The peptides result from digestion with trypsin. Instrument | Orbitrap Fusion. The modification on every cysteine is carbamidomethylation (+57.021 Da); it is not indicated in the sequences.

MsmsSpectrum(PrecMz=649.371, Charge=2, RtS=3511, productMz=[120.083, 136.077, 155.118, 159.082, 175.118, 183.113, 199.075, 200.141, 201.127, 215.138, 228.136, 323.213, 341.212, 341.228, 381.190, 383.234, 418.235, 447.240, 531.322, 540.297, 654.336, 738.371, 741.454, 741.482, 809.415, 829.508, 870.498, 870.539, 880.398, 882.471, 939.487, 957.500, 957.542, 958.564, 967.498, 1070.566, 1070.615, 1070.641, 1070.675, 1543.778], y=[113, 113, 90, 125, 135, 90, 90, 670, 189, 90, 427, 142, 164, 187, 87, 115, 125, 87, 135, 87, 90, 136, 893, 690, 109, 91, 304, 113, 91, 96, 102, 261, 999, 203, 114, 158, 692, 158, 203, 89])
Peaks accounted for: 175.12 [y1 +R], 418.24 [y4 +ATA], 531.32 [y5 +L], 741.45 [y7 +PL], 870.50 [y8 +E], 957.54 [y9 +S], 1070.62 [y10 +L], 228.14 [b2 +NL], 341.21 [b3 +L], 654.34 [b6 +SEP], 323.21 [b3-18], 200.14 [a2]
What it could be:
#1 NLLSEPLLATAR	secure, 99%
Calculated monoisotopic mass: 1296.7402 Da | Intensity explained: 54% | Cleavages seen: 8 of 11 | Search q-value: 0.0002